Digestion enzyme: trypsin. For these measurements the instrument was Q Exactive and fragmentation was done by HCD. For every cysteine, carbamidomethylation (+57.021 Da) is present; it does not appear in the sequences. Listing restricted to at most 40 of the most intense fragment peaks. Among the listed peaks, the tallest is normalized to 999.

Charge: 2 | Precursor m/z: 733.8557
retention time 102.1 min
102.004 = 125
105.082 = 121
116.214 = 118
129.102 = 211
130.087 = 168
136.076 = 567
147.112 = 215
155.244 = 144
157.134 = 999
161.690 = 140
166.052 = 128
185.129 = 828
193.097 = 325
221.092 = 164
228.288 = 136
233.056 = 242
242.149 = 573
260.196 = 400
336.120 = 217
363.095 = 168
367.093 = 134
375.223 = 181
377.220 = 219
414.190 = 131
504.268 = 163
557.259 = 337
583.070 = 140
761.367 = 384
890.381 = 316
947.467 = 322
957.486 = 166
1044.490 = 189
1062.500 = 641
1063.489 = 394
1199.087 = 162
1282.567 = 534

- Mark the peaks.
    129.102 y1-H2O
  130.087 y1-NH3
  136.076 imm. Y
  147.112 y1
  157.134 a2
  185.129 b2
  193.097 int GY-CO
  221.092 int GY
  242.149 b3
  260.196 y2
  336.120 int GYD
  375.223 y3
  504.268 y4
  761.367 y6
  947.467 y8
  1044.490 y9-H2O
  1062.500 y9
  1282.567 y11

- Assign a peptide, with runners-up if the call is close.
  LAGYDSVQEEDLK [99%]

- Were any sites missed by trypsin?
  No.

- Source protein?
  transketolase (LOC112287251, A0A2K1JYG0), residues 160 to 172.